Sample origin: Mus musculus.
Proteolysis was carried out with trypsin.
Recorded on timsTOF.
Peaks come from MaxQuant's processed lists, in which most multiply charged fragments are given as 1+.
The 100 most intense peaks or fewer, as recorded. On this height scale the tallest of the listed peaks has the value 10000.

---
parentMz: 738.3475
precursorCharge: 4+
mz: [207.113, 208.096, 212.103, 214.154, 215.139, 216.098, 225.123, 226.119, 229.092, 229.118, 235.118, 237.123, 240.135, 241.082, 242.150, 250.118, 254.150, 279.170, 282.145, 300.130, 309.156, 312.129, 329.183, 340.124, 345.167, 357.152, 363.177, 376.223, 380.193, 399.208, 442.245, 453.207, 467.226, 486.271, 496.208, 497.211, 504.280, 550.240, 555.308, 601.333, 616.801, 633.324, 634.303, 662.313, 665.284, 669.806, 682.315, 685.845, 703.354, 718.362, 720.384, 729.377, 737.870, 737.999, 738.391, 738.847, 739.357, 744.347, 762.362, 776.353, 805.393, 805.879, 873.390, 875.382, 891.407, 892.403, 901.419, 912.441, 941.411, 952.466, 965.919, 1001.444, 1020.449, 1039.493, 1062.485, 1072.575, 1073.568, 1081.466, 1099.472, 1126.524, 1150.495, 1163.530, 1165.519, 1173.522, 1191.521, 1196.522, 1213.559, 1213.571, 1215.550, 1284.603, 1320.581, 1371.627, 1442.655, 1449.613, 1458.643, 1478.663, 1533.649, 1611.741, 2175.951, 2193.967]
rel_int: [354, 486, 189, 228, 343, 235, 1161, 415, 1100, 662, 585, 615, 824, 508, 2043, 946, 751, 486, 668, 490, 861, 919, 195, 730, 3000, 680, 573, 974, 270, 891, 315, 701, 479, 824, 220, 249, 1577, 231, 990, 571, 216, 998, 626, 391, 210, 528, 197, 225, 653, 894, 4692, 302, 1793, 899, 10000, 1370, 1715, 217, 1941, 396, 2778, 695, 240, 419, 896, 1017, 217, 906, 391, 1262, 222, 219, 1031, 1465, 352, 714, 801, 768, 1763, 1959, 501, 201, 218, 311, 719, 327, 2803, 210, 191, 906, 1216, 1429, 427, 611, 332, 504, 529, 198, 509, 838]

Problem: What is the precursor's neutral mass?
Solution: The expression (m/z − 1.00728) × 4 evaluates to 2949.361 Da.

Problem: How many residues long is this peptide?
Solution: 31 residues.

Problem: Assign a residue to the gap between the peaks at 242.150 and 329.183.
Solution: The spacing comes out at 87.033. That corresponds to serine (S), residue mass 87.032.

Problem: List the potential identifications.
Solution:
#1 LQSAAQSAHSGSGSAPAASASSSFSYGVSHR (near certain)

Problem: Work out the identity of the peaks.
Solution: 399.208: y(3); 718.362: y(6); 805.393: y(7); 952.466: y(8); 1039.493: y(9); 1126.524: y(10); 1213.559: y(11); 1284.603: y(12); 1371.627: y(13); 1442.655: y(14); 805.879: y(16)^2+; 2193.967: y(23); 242.150: b(2); 329.183: b(3); 1196.522: y(11)-NH3; 1020.449: y(22)-NH3^2+; 2175.951: y(23)-H2O; 225.123: b(2)-NH3; 1165.519: b(13)-NH3; 214.154: a(2); 216.098: internal GSA; 240.135: internal APA